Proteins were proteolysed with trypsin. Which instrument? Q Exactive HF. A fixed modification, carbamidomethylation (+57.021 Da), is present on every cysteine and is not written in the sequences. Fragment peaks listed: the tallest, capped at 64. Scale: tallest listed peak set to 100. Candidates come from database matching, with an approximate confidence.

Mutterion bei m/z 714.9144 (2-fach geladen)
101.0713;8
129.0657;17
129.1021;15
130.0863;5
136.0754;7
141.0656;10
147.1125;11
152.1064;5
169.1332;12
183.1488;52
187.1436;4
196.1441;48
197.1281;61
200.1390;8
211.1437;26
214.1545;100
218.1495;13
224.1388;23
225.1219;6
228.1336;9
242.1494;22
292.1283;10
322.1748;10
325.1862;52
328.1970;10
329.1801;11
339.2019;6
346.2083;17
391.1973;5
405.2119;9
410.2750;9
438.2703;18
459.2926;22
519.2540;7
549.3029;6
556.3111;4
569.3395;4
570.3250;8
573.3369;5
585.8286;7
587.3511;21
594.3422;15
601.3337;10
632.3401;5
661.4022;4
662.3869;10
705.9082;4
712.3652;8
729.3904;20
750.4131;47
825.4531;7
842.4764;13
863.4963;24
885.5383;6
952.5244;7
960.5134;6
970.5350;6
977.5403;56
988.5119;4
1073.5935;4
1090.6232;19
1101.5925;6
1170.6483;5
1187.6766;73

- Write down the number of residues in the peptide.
  Residue count: 12.

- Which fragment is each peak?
  y_1 = 147.1125, y_2 = 218.1495, y_3 = 346.2083, y_4 = 459.2926, y_5 = 587.3511, y_6 = 750.4131, y_7 = 863.4963, y_8 = 977.5403, y_9 = 1090.6232, y_10 = 1187.6766, y_10^2+ = 594.3422, b_2 = 242.1494, b_3 = 339.2019, b_7 = 842.4764, b_8 = 970.5350, y_1-H2O = 129.1021, y_1-NH3 = 130.0863, y_2-H2O = 200.1390, y_3-H2O = 328.1970, y_3-NH3 = 329.1801, y_5-NH3 = 570.3250, y_8-NH3 = 960.5134, y_9-NH3 = 1073.5935, y_10-NH3 = 1170.6483, y_10-NH3^2+ = 585.8286, b_2-H2O = 224.1388, b_2-NH3 = 225.1219, b_3-NH3 = 322.1748, b_5-NH3 = 549.3029, b_6-H2O = 661.4022, b_6-NH3 = 662.3869, b_7-NH3 = 825.4531, b_8-H2O = 952.5244, a_1 = 101.0713, a_2 = 214.1545, parent-H2O^2+ = 705.9082, int LP-CO = 183.1488, int LP = 211.1437, int LN = 228.1336, int YQ = 292.1283, int PLN = 325.1862, int NLY = 391.1973, int LYQ = 405.2119, int LPLN = 438.2703, int NLYQ = 519.2540, int PLNLY = 601.3337, int PLNLYQ = 729.3904, Imm-Y = 136.0754

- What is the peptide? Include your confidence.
  - QLPLNLYQIQAK (very strong)

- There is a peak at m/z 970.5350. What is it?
  The m/z 970.5350 peak is b_8, meaning the first 8 residues (QLPLNLYQ), charge 1+.

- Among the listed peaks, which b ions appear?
  b2, b3, b7 and b8.

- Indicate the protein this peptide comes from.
  Proline--tRNA ligase (proS, Q8DSJ9), residues 127 to 138.

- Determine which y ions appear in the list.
  y1, y2, y3, y4, y5, y6, y7, y8, y9 and y10.